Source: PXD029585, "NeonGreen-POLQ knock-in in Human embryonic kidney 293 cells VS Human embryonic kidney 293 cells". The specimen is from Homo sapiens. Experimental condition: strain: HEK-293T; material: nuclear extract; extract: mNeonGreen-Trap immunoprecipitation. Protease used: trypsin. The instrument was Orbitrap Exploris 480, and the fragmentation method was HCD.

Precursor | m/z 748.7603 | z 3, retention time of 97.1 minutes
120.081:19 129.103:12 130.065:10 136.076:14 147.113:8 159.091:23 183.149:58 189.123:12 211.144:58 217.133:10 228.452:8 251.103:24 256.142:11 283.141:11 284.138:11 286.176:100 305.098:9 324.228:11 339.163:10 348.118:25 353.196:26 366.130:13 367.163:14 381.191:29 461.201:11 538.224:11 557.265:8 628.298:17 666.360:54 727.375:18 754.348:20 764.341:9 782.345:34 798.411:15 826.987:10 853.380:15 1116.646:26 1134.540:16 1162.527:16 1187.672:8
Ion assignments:
147.113: y1
1116.646: y10
1187.672: y11
826.987: y16²⁺
366.130: b3
129.103: y1-H2O
348.118: b3-H2O
461.201: b4-H2O
251.103: a2
120.081: imm. F
136.076: imm. Y
Putative IDs:
1. DYSLLPLLAAAPQVGEKIAFK (0.90)
Modifications: none; Elemental formula: C106H170N24O29; Theoretical neutral mass: 2243.2566 Da; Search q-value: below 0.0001; Organism: Homo sapiens; Measured neutral mass: 2243.259 Da; Order taken from the database: D1-S3, P6-A10, P12-F20